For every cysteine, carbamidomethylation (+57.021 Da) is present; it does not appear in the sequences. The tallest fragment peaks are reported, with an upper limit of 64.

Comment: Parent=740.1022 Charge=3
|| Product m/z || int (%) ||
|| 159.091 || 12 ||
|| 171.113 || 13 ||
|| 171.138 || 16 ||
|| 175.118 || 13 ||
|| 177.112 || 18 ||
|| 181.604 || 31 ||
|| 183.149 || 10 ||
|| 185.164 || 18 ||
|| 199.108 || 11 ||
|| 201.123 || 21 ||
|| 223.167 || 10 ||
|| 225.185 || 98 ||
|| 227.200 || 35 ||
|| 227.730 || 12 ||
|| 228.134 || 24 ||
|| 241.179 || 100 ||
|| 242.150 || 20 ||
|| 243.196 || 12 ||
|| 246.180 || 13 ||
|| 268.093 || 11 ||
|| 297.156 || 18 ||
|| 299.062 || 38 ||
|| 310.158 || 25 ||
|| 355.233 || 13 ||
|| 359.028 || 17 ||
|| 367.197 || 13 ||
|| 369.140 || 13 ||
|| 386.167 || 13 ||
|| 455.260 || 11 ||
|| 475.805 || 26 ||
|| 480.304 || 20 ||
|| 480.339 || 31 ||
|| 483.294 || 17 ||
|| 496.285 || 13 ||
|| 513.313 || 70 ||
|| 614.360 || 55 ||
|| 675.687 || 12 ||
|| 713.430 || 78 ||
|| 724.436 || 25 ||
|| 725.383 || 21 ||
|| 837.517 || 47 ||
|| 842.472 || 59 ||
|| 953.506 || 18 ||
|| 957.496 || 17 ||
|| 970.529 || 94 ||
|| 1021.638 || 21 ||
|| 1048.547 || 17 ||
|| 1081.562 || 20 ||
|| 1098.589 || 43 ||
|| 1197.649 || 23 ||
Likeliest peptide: QLLQQILLAVQQEVTPQLR
Probability correct: 0.98
Modified residues: none; Calculated monoisotopic mass: 2217.2845 Da; Precursor error: +0.1 ppm; Intensity explained: 51%; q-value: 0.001; From protein: FI07923p (Karybeta3, Q9VN44); Residues: 85-103; Species: Drosophila melanogaster; Precursor neutral mass: 2217.285 Da; Residues whose order the peaks leave open: Q1-L2, Q5-I6, L8-A9, P16-L18
Assignments: {"y(1)": 175.118, "y(4)": 513.313, "y(5)": 614.360, "y(6)": 713.430, "y(7)": 842.472, "y(8)": 970.529, "y(9)": 1098.589, "y(10)": 1197.649, "b(2)": 242.150, "b(3)": 355.233, "b(4)": 483.294, "b(6)": 724.436, "b(7)": 837.517, "b(9)": 1021.638, "y(4)-NH3": 496.285, "y(8)-NH3": 953.506, "y(9)-NH3": 1081.562, "internal-AV": 171.113, "internal-TP": 199.108, "internal-VT": 201.123, "internal-VQ": 228.134, "internal-QQE": 386.167}

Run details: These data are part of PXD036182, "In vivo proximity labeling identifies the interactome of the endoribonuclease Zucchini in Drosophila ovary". Organism of origin: Drosophila melanogaster. TurboID proximity labeling in Drosophila ovaries was used to map the proximal proteome of the piRNA biogenesis endoribonuclease Zucchini (Zuc). Biotinylated peptides from ovaries expressing Zuc-TurboID were compared with a control TurboID construct, here a nuclear export signal (NES) TurboID. The sample: material: ovary; genotype: transgenic Zucchini-TurboID; treatment: bait: Zucchini-TurboID; extract: streptavidin-enriched biotinylated peptides. The digesting enzyme was trypsin. Recorded with HCD fragmentation (instrument: Orbitrap Eclipse).